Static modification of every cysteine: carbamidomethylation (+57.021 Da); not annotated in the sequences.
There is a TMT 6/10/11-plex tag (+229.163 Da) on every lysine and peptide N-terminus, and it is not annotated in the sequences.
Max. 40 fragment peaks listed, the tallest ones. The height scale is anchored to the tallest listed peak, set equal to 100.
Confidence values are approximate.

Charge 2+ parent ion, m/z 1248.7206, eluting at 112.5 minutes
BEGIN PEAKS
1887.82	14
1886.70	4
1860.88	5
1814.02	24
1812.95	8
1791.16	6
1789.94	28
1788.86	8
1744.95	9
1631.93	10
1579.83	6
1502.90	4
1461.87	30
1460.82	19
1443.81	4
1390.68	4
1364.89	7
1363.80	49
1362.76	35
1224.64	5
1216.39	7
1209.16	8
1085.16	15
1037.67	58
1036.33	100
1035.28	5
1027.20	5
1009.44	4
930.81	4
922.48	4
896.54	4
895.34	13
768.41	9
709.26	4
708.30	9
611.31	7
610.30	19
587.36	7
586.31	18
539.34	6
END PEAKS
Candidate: VPLAPITDPQQLQLS[Phospho]PLK (prob. 0.90)
Modified residues: phosphorylation on S15; Formula: C106[13C]8H193N24[15N]2O33P; Monoisotopic mass: 2495.4170 Da; Mass error: +3.9 ppm; Matched intensity: 61%; Order taken from the database: V1-L3, I6-D8, Q10-L12, Q13-S15, P16-K18
Matched peaks:
BEGIN PEAKS
1887.82	14 [?]
1886.70	4 [?]
1860.88	5 [?]
1814.02	24 [?]
1812.95	8 [b_15-H3PO4]
1791.16	6 [?]
1789.94	28 [y_13]
1788.86	8 [y_14-H3PO4]
1744.95	9 [?]
1631.93	10 [?]
1579.83	6 [?]
1502.90	4 [b_12]
1461.87	30 [?]
1460.82	19 [y_10]
1443.81	4 [y_10-NH3]
1390.68	4 [?]
1364.89	7 [y_9 M+1]
1363.80	49 [y_9]
1362.76	35 [y_10-H3PO4]
1224.64	5 [?]
1216.39	7 [?]
1209.16	8 [?]
1085.16	15 [?]
1037.67	58 [?]
1036.33	100 [y_16²⁺ or b_8]
1035.28	5 [?]
1027.20	5 [y_16-H2O²⁺]
1009.44	4 [y_7-H3PO4]
930.81	4 [y_15-H3PO4²⁺]
922.48	4 [?]
896.54	4 [?]
895.34	13 [y_13²⁺ or y_14-H3PO4²⁺]
768.41	9 [y_5-H3PO4]
709.26	4 [?]
708.30	9 [?]
611.31	7 [b_4 M+1]
610.30	19 [b_4]
587.36	7 [y_3 M+1]
586.31	18 [y_3]
539.34	6 [b_3]
END PEAKS

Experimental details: Species of origin: Homo sapiens. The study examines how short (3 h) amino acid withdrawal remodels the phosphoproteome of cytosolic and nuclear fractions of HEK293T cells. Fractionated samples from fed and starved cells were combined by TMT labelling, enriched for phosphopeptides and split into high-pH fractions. Enzyme: trypsin. The instrument in this experiment was Orbitrap Fusion Lumos; ions were fragmented by CID. Fragments were measured at unit resolution, so match them within 0.5 m/z.